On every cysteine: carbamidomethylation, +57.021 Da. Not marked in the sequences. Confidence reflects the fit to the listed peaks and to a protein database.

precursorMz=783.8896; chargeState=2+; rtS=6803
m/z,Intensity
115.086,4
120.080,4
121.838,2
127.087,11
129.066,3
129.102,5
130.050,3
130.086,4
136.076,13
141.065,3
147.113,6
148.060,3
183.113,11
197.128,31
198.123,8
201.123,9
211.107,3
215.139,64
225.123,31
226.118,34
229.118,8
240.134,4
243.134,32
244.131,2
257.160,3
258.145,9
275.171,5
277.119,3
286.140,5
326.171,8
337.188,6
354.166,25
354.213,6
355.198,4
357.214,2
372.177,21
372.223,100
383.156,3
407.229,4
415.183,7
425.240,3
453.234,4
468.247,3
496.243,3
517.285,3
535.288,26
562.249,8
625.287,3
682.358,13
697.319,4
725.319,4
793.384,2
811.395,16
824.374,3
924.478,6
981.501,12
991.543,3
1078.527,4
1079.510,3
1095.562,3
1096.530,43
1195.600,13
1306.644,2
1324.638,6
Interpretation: ELEVN[+0.9840]GIEFYPQK - firm
Formula: C72H107N15O24
Theoretical neutral mass: 1565.7613 Da
Error: +2.1 ppm
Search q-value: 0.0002
From protein: Neuronal-specific septin-3 (Septin3, Q9Z1S5)
Organism: Mus musculus
Order taken from the database: E1-L2
Peak labels: {"y1": 147.113, "y2": 275.171, "y3": 372.223, "y4": 535.288, "y5": 682.358, "y6": 811.395, "y7": 924.478, "y8": 981.501, "y9": 1096.530, "y10": 1195.600, "y11": 1324.638, "b2": 243.134, "b3": 372.177, "y1-H2O": 129.102, "y1-NH3": 130.086, "y2-H2O": 257.160, "y2-NH3": 258.145, "y3-H2O": 354.213, "y3-NH3": 355.198, "y6-H2O": 793.384, "y9-H2O": 1078.527, "y9-NH3": 1079.510, "y11-H2O": 1306.644, "b2-H2O": 225.123, "b3-H2O": 354.166, "b4-H2O": 453.234, "b6-H2O": 625.287, "a2": 215.139, "internal PQ-CO": 198.123, "internal EV-CO": 201.123, "internal EV-H2O": 211.107, "internal PQ": 226.118, "internal EV": 229.118, "internal EF": 277.119, "internal N[+0.9840]GI": 286.140, "internal N[+0.9840]GIE": 415.183, "immonium F": 120.080, "immonium Y": 136.076}

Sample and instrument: The sample material stems from Mus musculus. Proteolytic enzyme: trypsin. Spectra from Q Exactive Plus, fragmentation method HCD.